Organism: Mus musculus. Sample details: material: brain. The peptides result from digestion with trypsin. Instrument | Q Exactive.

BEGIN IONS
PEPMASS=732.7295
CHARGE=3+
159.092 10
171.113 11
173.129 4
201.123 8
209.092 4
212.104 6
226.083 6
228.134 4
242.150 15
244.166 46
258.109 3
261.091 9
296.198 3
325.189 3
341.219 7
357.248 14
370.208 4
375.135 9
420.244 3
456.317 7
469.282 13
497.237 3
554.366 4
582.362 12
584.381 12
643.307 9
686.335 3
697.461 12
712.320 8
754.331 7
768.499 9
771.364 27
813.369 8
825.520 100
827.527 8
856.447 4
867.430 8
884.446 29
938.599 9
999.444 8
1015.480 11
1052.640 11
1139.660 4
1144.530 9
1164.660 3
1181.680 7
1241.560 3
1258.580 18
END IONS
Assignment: LGASNAEQLMENIGAIQVLPK (0.99)
Modifications: none; Elemental formula: C95H162N26O31S; Backbone bonds with an ion: 15 of 20; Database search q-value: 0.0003; Observed mass: 2195.167 Da; Cleavage: one end was not made by the enzyme; Residues whose order the peaks leave open: L1-G2, S4-E7, P20-K21
Ion assignments: 171.113 -> b2; 228.134 -> int NI; 242.150 -> b3; 244.166 -> y2; 258.109 -> int EQ; 261.091 -> int ME; 341.219 -> int IQV; 357.248 -> y3; 370.208 -> int GAIQ; 375.135 -> int MEN; 456.317 -> y4; 497.237 -> b6-NH3; 584.381 -> y5; 643.307 -> b7; 697.461 -> y6; 754.331 -> b8-NH3; 768.499 -> y7; 771.364 -> b8; 825.520 -> y8; 856.447 -> a9; 867.430 -> b9-NH3; 884.446 -> b9; 938.599 -> y9; 1015.480 -> b10; 1052.640 -> y10; 1144.530 -> b11; 1164.660 -> y11-NH3; 1181.680 -> y11; 1241.560 -> b12-NH3; 1258.580 -> b12